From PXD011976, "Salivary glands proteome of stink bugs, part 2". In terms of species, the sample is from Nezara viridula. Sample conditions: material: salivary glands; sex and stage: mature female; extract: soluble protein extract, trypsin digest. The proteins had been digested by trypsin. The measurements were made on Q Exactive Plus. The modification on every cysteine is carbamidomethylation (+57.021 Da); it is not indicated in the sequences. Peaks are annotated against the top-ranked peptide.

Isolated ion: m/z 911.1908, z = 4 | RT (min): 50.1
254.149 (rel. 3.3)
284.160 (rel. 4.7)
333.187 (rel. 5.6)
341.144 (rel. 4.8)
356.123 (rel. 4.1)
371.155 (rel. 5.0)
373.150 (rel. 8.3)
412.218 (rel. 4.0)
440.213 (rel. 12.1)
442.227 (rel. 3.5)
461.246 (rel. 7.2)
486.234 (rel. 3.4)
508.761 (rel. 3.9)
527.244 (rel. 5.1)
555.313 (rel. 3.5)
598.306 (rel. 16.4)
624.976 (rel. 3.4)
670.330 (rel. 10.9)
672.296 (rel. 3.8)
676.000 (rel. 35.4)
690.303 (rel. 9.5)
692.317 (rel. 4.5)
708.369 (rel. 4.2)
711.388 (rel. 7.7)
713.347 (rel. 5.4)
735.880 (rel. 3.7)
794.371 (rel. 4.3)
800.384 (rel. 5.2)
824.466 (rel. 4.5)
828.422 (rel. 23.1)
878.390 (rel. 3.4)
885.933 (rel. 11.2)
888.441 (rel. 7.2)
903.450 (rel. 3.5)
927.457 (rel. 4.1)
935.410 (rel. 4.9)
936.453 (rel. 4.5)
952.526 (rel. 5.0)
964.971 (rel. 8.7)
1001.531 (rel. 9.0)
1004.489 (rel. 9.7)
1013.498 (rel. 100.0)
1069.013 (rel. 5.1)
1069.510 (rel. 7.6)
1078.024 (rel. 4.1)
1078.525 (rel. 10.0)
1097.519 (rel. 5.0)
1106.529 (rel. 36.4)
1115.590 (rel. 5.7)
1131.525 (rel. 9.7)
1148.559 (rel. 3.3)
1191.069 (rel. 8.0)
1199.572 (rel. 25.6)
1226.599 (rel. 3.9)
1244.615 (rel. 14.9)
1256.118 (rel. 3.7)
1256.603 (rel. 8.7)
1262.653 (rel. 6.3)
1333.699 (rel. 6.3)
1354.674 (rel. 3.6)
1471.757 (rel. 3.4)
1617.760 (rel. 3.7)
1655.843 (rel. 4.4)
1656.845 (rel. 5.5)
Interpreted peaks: 254.149 [internal GPV]; 284.160 [internal PVS]; 333.187 [y3]; 341.144 [b4]; 371.155 [internal PGTN(deam)]; 373.150 [internal WGE]; 412.218 [a5]; 440.213 [b5]; 461.246 [y4]; 486.234 [internal IWGE]; 527.244 [b6]; 598.306 [y5]; 672.296 [b7-18]; 676.000 [y18^3]; 690.303 [b7]; 711.388 [y6]; 735.880 [y12^2]; 824.466 [y7]; 828.422 [y14^2]; 878.390 [b9]; 885.933 [y15^2]; 927.457 [y16-18^2]; 935.410 [b10]; 936.453 [y16^2]; 952.526 [y8]; 964.971 [y17^2]; 1004.489 [y18-18^2]; 1013.498 [y18^2]; 1069.013 [y19-18^2]; 1069.510 [y19-17^2]; 1078.024 [y19^2]; 1078.525 [y19^2 isotope]; 1097.519 [y20-18^2]; 1106.529 [y20^2]; 1115.590 [y9]; 1131.525 [b12]; 1191.069 [y21-17^2]; 1199.572 [y21^2]; 1226.599 [b13-18]; 1244.615 [b13]; 1256.118 [y22^2]; 1262.653 [y10]; 1333.699 [y11]; 1655.843 [y14]; 1656.845 [y14 isotope]
Candidate peptides:
#1 GGEPVSYSTGPVIWGEPGTN(deam)GQHAFYQLIHQGTR: near certain
Formula: C163H237N45O51; Precursor error: +0.2 ppm; Explained intensity: 83%; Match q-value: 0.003; Taxon: Nezara viridula; Observed mass: 3640.734 Da